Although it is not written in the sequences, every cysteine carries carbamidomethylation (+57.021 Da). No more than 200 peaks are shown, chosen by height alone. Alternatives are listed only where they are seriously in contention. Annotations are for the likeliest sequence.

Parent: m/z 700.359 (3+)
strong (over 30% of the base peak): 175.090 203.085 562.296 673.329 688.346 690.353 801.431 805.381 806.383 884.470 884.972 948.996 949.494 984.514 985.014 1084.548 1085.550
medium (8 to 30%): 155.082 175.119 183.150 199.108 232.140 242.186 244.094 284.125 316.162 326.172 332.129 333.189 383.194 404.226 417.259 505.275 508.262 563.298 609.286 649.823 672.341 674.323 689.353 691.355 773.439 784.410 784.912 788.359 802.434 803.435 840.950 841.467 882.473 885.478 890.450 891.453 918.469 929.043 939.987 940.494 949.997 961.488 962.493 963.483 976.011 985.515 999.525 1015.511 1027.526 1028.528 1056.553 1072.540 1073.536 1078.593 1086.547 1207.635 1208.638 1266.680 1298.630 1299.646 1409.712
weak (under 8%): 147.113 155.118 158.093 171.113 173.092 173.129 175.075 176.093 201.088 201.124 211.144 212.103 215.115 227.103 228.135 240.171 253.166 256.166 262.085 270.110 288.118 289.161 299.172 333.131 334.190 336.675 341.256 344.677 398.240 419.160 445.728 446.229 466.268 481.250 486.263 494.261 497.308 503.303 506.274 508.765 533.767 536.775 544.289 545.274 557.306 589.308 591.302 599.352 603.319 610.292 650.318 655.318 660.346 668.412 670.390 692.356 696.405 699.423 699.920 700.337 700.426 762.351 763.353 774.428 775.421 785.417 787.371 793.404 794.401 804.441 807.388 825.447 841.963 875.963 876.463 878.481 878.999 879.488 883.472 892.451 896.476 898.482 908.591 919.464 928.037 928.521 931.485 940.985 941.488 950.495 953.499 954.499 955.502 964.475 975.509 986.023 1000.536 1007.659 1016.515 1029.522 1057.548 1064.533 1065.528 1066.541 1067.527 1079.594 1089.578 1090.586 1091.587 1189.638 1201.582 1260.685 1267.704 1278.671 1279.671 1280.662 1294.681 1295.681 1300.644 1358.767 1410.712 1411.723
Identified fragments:
- 175.119: y1 +R
- 232.140: y2 +G
- 333.189: y3 +T
- 404.226: y4 +A
- 505.275: y5 +T
- 562.296: y6 +G
- 690.353: y7 +Q
- 805.381: y8 +D
- 918.469: y9 +I
- 1015.511: y10 +P
- 508.262: y10^2+
- 1072.540: y11 +G
- 536.775: y11^2+
- 1201.582: y12 +E
- 1298.630: y13 +P
- 649.823: y13^2+
- 784.410: y15^2+ +RI
- 840.950: y16^2+ +L
- 884.470: y17^2+ +S
- 948.996: y18^2+ +E
- 984.514: y19^2+ +A
- 203.085: b2 +MA
- 332.129: b3 +E
- 419.160: b4 +S
- 688.346: b6 +LR
- 344.677: b6^2+
- 801.431: b7 +I
- 898.482: b8 +P
- 1027.526: b9 +E
- 1084.548: b10 +G
- 591.302: b11^2+ +P
- 1294.681: b12 +I
- 1409.712: b13 +D
- 158.093: y1-NH3
- 215.115: y2-NH3
- 316.162: y3-NH3
- 544.289: y6-H2O
- 545.274: y6-NH3
- 672.341: y7-H2O
- 673.329: y7-NH3
- 336.675: y7-H2O^2+
- 787.371: y8-H2O
- 788.359: y8-NH3
- 875.963: y17-NH3^2+
- 939.987: y18-H2O^2+
- 975.509: y19-H2O^2+
- 1066.541: b10-H2O
- 1067.527: b10-NH3
- 533.767: b10-H2O^2+
- 175.090: a2
- 660.346: a6
- 773.439: a7
- 999.525: a9
- 1056.553: a10
- 155.082: internal GP
- 173.092: internal TA
- 173.129: internal SL-CO
- 183.150: internal IP-CO
- 199.108: internal PE-CO
- 201.088: internal AE
- 201.124: internal SL
- 211.144: internal IP
- 227.103: internal PE
- 244.094: internal DQ
- 270.110: internal AES-H2O
- 284.125: internal PEG
- 288.118: internal AES
- 326.172: internal PID
- 383.194: internal GPID
- 494.261: internal PEGPI
- 609.286: internal PEGPID
- 176.093: a2 iso1
- 333.131: b3 iso1
- 334.190: y3 iso1
- 506.274: y5 iso1
- 508.765: y10^2+ iso1
- 563.298: y6 iso1
- 610.292: internal PEGPID iso1
- 650.318: y13^2+ iso1
- 689.353: b6 iso1
- 691.355: y7 iso1
- 692.356: y7 iso2
- 784.912: y15^2+ iso1
- 785.417: y15^2+ iso2
- 802.434: b7 iso1
- 803.435: b7 iso2
- 804.441: b7 iso3
- 806.383: y8 iso1
- 807.388: y8 iso2
- 876.463: y17-NH3^2+ iso1
- 884.972: y17^2+ iso1
- 885.478: y17^2+ iso2
- 919.464: y9 iso1
- 940.494: y18-H2O^2+ iso1
- 949.494: y18^2+ iso1
- 949.997: y18^2+ iso2
- 950.495: y18^2+ iso3
- 976.011: y19-H2O^2+ iso1
- 985.014: y19^2+ iso1
- 985.515: y19^2+ iso2
- 986.023: y19^2+ iso3
- 1000.536: a9 iso1
- 1016.515: y10 iso1
- 1028.528: b9 iso1
- 1029.522: b9 iso2
- 1057.548: a10 iso1
- 1073.536: y11 iso1
- 1085.550: b10 iso1
- 1086.547: b10 iso2
- 1410.712: b13 iso1
- 1411.723: b13 iso2
Peptide call: MAESLRIPEGPIDQGTATGR, almost certain, 99%
Elemental formula: C87H147N27O31S; Matched intensity: 77%; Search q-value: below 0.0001; Source protein: Alpha-(1,6)-fucosyltransferase (Fut8, Q9WTS2); Location: 63-82; Protein's organism: Mus musculus; Neutral mass: 2098.055 Da; Order not fixed by the main ion series: none

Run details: Sample: Mus musculus. The study asks how glucose availability shapes the cargo of extracellular vesicles released by gastric cancer cells. GAN-KP mouse gastric cancer cells were cultured in normal glucose, high glucose or long-term high glucose (a model of chronic diabetes), and EVs from the conditioned media were profiled by proteomics and transcriptomics. Conditions of this sample: strain: GAN-KP gastric cancer cells; material: extracellular vesicles from conditioned medium. The proteins were cleaved with trypsin. The mass spectrometer used for acquisition was Q Exactive.